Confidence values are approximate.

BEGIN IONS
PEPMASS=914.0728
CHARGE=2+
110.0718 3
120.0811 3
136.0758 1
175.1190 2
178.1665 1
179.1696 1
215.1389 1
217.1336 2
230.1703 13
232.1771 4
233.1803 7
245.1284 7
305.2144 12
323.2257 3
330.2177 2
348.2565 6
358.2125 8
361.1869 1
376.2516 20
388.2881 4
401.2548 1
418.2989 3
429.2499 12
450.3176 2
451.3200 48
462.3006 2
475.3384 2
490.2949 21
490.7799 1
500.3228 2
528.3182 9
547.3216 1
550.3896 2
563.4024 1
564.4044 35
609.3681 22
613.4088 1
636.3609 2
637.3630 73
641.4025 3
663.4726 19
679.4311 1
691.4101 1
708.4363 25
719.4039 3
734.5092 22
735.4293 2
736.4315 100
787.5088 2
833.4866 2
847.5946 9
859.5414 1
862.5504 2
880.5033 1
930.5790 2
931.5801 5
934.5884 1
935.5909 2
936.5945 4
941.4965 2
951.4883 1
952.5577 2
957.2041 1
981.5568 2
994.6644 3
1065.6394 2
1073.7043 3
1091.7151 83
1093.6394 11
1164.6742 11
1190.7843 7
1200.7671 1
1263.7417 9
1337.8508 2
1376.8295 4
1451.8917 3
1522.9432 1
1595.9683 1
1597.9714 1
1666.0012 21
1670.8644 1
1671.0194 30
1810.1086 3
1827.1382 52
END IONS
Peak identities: y(1) +K(tmtpro) (451.3200), y(2) +L (564.4044), y(3) +V (663.4726), y(4) +A (734.5092), y(5) +I (847.5946), y(6) +F (994.6644), y(7) +P (1091.7151), y(8) +V (1190.7843), y(9) +F (1337.8508), y(10) +N (1451.8917), b(1) +(tmtpro)-A (376.2516), b(2) +N (490.2949), b(3) +F (637.3630), b(4) +V (736.4315), b(5) +P (833.4866), b(7) +FI (1093.6394), b(8) +A (1164.6742), b(9) +V (1263.7417), b(10) +L (1376.8295), b(4)-NH3 (719.4039), a(1) (348.2565), a(2) (462.3006), a(3) (609.3681), a(4) (708.4363), a(7) (1065.6394), precursor (1827.1382), PF-CO internal (217.1336), PF internal (245.1284), PFI internal (358.2125), NFV internal (361.1869), PFIA internal (429.2499), PFIAV internal (528.3182), PFIAVL internal (641.4025), imm. F (120.0811), whole tag (305.2144)
Likeliest peptide: (tmtpro)-ANFVPFIAVLK(tmtpro)
Estimated confidence: confident, 99%
Elemental formula: C77[13C]14H145N15[15N]4O19; Theoretical neutral mass: 1826.1315 Da; Intensity explained: 81%; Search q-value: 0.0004; Protein: AFG1-like ATPase isoform X1 (AFG1L, A0A9F2QU11); Organism: Python bivittatus; Measured neutral mass: 1826.131 Da; Stretches of unproven order: none

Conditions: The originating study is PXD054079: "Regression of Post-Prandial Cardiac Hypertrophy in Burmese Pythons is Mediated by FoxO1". Sample organism: Python bivittatus. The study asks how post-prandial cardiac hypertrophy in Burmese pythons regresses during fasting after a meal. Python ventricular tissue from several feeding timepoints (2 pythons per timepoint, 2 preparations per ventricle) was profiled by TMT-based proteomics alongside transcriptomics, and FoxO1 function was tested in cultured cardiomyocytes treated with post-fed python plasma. Ventricle lysed in SDS buffer, reduced/alkylated, SP3 digestion with Lys-C/trypsin, TMTpro 16-plex labelling, high-pH reversed-phase fractionation into 12 fractions, nano C18 LC on Q Exactive HF-X, HCD MS2 data-dependent top-15. Conditions of this sample: material: heart ventricle tissue; mixed: pooled feeding timepoints (TMT multiplex). The digestion used trypsin. Measurements were performed with Q Exactive HF-X as the instrument. Fragment peaks have been charge-reduced to 1+ wherever their charge could be determined.